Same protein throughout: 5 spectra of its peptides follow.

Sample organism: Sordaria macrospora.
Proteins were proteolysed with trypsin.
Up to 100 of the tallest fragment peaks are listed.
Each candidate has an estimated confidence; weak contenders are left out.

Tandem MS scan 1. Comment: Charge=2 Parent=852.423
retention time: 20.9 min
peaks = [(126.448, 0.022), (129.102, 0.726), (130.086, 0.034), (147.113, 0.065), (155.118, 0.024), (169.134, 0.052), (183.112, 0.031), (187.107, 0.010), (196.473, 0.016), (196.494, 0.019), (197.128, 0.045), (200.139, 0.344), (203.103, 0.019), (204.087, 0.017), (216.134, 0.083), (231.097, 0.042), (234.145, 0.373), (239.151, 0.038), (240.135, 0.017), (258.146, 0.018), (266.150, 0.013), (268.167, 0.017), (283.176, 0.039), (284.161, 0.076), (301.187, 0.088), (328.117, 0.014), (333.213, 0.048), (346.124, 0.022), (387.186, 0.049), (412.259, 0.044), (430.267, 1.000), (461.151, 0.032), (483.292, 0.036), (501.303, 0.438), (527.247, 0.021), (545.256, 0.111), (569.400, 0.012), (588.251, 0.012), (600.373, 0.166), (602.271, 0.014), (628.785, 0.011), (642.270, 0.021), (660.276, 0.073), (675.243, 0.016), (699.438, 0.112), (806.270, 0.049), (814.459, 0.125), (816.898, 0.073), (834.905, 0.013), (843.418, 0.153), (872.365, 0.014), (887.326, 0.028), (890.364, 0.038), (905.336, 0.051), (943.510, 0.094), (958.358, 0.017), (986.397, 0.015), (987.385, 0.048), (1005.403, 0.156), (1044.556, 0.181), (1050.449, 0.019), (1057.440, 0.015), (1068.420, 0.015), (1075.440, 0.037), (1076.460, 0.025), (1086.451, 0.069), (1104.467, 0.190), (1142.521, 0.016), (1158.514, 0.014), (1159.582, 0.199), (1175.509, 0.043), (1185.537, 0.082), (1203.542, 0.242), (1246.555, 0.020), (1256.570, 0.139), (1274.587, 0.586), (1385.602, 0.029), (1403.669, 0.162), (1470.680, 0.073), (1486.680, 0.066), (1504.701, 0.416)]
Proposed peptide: AKTEDDTEDVVAPVSK
How sure: 99%
Peak annotations:
y(1)-H2O	129.102
y(1)-NH3	130.086
y(1)	147.113
internal-PV-CO	169.134
b(2)-NH3	183.112
internal-VS	187.107
internal-PV	197.128
b(2)	200.139
internal-TE-CO	203.103
y(2)-H2O	216.134
internal-TE	231.097
y(2)	234.145
internal-VAP	268.167
b(3)-H2O	283.176
b(3)-NH3	284.161
b(3)	301.187
y(3)	333.213
internal-TED	346.124
y(4)-H2O	412.259
y(4)	430.267
internal-TEDD	461.151
y(5)-H2O	483.292
y(5)	501.303
b(5)-H2O	527.247
b(5)	545.256
y(6)	600.373
b(11)²⁺	602.271
b(12)-H2O²⁺	628.785
b(6)-H2O	642.270
b(6)	660.276
y(7)	699.438
y(8)	814.459
y(15)²⁺	816.898
p-H2O²⁺	843.418
b(8)-H2O	872.365
b(8)	890.364
y(9)	943.510
b(9)-H2O	987.385
b(9)	1005.403
y(10)	1044.556
b(10)-H2O	1086.451
b(10)	1104.467
y(11)	1159.582
b(11)-H2O	1185.537
b(11)	1203.542
b(12)-H2O	1256.570
b(12)	1274.587
y(13)	1403.669
b(14)	1470.680
y(14)-H2O	1486.680
y(14)	1504.701

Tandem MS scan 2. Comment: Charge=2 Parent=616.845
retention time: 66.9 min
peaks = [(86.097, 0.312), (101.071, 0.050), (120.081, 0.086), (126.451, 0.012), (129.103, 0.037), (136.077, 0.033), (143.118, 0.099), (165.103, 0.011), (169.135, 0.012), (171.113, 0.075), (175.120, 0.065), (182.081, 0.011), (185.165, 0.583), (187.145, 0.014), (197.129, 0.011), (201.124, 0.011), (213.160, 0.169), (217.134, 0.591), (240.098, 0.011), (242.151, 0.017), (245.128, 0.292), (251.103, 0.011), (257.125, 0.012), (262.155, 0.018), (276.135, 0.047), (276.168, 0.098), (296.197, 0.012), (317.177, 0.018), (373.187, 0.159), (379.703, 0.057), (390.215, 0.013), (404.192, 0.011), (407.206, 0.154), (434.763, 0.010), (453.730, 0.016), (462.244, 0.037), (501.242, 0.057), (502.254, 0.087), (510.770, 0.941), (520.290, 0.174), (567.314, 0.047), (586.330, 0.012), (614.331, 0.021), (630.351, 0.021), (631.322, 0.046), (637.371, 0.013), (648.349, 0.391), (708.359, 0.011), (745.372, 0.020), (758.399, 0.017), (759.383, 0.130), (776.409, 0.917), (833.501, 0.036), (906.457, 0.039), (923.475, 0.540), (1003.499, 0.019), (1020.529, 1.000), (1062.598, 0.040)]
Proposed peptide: VLPFQQLMTR
How sure: 99%
Peak annotations:
imm L/I	86.097
imm Q	101.071
imm F	120.081
y(1)	175.120
a(2)	185.165
b(2)	213.160
internal-PF-CO	217.134
internal-PF	245.128
internal-QQ	257.125
internal-FQ	276.135
y(2)	276.168
internal-PFQ	373.187
y(6)-H2O²⁺	379.703
internal-FQQ	404.192
y(3)	407.206
y(7)-NH3²⁺	453.730
y(7)²⁺	462.244
internal-PFQQ	501.242
y(8)-NH3²⁺	502.254
y(8)²⁺	510.770
y(4)	520.290
y(9)²⁺	567.314
internal-PFQQL	614.331
y(5)-NH3	631.322
y(5)	648.349
internal-PFQQLM	745.372
y(6)-H2O	758.399
y(6)-NH3	759.383
y(6)	776.409
y(7)-NH3	906.457
y(7)	923.475
y(8)-NH3	1003.499
y(8)	1020.529
Probable second peptide in the scan: AVASAPVVLFMK (2+, m/z 616.86): b(2) 171.113, b(3) 242.151, y(5) 637.371, y(7) 833.501, y(10) 1062.598

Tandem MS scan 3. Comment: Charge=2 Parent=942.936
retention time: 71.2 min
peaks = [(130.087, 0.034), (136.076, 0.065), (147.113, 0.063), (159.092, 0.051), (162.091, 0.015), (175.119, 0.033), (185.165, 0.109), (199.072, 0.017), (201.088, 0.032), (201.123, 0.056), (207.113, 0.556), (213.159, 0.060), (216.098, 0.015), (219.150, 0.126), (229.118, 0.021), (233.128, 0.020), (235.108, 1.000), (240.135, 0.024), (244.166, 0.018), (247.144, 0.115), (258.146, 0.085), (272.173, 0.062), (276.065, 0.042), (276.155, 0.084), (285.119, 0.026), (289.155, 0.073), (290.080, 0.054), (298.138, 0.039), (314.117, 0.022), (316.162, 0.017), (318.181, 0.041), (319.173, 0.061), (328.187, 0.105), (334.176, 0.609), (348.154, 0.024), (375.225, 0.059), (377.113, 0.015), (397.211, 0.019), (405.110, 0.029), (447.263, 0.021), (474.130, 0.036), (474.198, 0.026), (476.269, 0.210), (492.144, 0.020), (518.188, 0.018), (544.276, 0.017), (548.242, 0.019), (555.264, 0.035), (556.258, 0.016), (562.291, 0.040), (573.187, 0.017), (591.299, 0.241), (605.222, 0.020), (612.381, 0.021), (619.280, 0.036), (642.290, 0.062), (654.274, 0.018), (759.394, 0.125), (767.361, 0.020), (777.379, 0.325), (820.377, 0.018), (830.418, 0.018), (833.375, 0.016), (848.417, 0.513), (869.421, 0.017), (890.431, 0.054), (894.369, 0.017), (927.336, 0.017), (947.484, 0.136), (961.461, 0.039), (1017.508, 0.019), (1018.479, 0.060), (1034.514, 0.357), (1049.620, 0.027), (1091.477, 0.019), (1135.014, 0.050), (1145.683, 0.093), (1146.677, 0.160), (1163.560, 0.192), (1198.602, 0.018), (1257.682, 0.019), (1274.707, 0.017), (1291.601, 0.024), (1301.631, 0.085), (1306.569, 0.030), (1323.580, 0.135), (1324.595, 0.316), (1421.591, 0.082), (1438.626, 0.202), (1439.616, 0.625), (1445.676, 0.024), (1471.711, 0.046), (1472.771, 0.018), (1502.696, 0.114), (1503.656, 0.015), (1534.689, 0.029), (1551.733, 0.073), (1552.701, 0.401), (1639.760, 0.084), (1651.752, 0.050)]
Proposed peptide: SFVLDC(cam)ESVAWDTVEK
How sure: 99%
Peak annotations:
y(1)-NH3	130.087
y(1)	147.113
imm W	159.092
internal-VL-CO	185.165
internal-TV	201.123
a(2)	207.113
internal-VL	213.159
internal-LD	229.118
b(2)	235.108
y(2)-H2O	258.146
internal-DC(cam)	276.065
y(2)	276.155
internal-C(cam)E	290.080
b(3)-H2O	316.162
internal-VLD	328.187
b(3)	334.176
y(3)	375.225
internal-C(cam)ES	377.113
internal-DC(cam)E	405.110
b(4)	447.263
internal-AWDT	474.198
y(4)	476.269
internal-DC(cam)ES	492.144
b(5)-H2O	544.276
b(5)	562.291
y(5)	591.299
y(6)	777.379
y(7)	848.417
y(8)	947.484
y(9)	1034.514
y(10)	1163.560
y(11)-NH3	1306.569
y(11)	1323.580
y(12)-NH3	1421.591
y(12)	1438.626
y(13)-NH3	1534.689
Probable second peptide in the scan: VFAELSDLSQVHGGSPWGAGTLAGGDGSR (3+, m/z 943.46): y(1) 175.119, b(2) 247.144, b(3) 318.181, y(3) 319.173, y(6) 548.242, y(7) 619.280, y(10) 890.431, y(14) 1301.631, y(16) 1445.676, y(17) 1502.696, y(18) 1639.760

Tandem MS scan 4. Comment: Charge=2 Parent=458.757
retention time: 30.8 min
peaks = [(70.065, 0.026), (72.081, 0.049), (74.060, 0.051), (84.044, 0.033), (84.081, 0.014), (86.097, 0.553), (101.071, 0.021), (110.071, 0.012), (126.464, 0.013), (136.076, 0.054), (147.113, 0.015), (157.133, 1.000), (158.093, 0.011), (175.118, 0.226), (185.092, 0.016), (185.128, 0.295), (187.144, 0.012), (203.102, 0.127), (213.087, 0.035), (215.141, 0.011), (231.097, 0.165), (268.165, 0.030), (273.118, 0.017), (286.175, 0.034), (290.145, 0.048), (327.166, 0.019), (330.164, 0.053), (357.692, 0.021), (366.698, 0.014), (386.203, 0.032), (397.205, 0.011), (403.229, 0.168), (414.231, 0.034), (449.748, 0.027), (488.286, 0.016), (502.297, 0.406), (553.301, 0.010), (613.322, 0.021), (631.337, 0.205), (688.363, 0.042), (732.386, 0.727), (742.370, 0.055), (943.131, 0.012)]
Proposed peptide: AITEVLDR
How sure: 99%
Peak annotations:
imm V	72.081
imm T	74.060
imm E-H2O	84.044
imm L/I	86.097
a(2)	157.133
y(1)-NH3	158.093
y(1)	175.118
b(2)	185.128
internal-IT-CO	187.144
internal-TE-CO	203.102
internal-TE-H2O	213.087
internal-IT	215.141
internal-TE	231.097
b(3)-H2O	268.165
y(2)-NH3	273.118
b(3)	286.175
y(2)	290.145
internal-TEV	330.164
y(6)-H2O²⁺	357.692
y(6)²⁺	366.698
y(3)-NH3	386.203
b(4)-H2O	397.205
y(3)	403.229
y(7)-H2O²⁺	414.231
p-H2O²⁺	449.748
y(4)	502.297
y(5)-H2O	613.322
y(5)	631.337
y(6)	732.386

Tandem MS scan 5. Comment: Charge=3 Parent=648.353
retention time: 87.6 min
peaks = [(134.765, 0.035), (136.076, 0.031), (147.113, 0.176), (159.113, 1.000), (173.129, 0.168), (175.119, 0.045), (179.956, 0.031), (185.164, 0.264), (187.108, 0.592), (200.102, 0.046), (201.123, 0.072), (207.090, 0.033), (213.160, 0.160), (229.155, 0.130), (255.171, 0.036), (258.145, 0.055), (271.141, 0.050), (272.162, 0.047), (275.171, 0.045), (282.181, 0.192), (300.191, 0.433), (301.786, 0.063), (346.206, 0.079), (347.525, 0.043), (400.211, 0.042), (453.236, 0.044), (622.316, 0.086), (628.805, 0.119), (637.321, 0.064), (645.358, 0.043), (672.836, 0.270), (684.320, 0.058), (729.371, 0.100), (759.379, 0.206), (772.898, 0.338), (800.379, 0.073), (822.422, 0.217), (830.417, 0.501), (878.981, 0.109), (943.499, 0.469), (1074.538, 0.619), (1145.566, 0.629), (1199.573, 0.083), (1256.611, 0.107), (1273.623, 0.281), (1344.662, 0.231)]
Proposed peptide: SVIVSLAQAMIAHEFAQK
How sure: 99%
Peak annotations:
y(1)	147.113
a(2)	159.113
internal-SL-CO	173.129
internal-VI-CO	185.164
b(2)	187.108
internal-AQ	200.102
internal-SL	201.123
internal-VI	213.160
y(2)-NH3	258.145
internal-AQA	271.141
internal-SLA	272.162
y(2)	275.171
b(3)-H2O	282.181
b(3)	300.191
y(3)	346.206
y(5)	622.316
y(11)-NH3²⁺	628.805
y(11)²⁺	637.321
y(12)²⁺	672.836
y(13)²⁺	729.371
y(6)	759.379
y(14)²⁺	772.898
y(15)²⁺	822.422
y(7)	830.417
y(16)²⁺	878.981
y(8)	943.499
y(9)	1074.538
y(10)	1145.566
y(11)-NH3	1256.611
y(11)	1273.623
y(12)	1344.662

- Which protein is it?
  DNA ligase (SMACR_05315, A0A8S8ZWK2).

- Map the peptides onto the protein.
  AKTEDDTEDVVAPVSK (133-148), SVIVSLAQAMIAHEFAQK (447-464), AITEVLDR (527-534), SFVLDCESVAWDTVEK (611-626), VLPFQQLMTR (628-637).

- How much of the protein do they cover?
  Sequence coverage is 7% (68 of 919 residues).